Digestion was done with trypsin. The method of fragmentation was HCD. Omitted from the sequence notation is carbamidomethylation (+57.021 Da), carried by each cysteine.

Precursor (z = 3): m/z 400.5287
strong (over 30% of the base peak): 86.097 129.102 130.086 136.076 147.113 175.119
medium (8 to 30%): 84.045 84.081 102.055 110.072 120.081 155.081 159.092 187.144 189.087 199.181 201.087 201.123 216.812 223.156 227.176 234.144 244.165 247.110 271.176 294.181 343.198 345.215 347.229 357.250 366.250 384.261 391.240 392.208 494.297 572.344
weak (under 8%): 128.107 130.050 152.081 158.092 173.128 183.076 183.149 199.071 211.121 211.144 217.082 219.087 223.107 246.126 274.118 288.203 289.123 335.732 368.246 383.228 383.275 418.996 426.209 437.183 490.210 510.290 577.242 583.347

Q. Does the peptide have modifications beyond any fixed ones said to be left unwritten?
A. Yes, modified as follows: oxidation on M3.

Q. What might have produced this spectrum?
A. ARM(+15.99)DSESLFK, probability 99%

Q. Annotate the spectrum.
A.
m/z 86.097: immonium L/I
m/z 129.102: y1-H2O
m/z 147.113: y1
m/z 130.086: y1-NH3
m/z 84.081: immonium K-NH3
m/z 120.081: immonium F
m/z 294.181: y2
m/z 494.297: y4
m/z 84.045: immonium E-H2O
m/z 102.055: immonium E
m/z 577.242: b5
m/z 490.210: b4
m/z 426.209: b4-CH4SO
m/z 289.123: b5(2+)
m/z 211.121: b2-NH3

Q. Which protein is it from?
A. Mannose-1-phosphate guanylyltransferase regulatory subunit alpha (Gmppa, Q922H4), residues 367 to 376.

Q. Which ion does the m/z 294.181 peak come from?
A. The ion observed at m/z 294.181 is y2. It represents the last 2 residues (FK), charge 1+.

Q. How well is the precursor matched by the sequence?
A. By calculation the m/z is 400.5290, which means an error of -0.8 ppm.

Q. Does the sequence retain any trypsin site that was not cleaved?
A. 1 left uncut: after R2.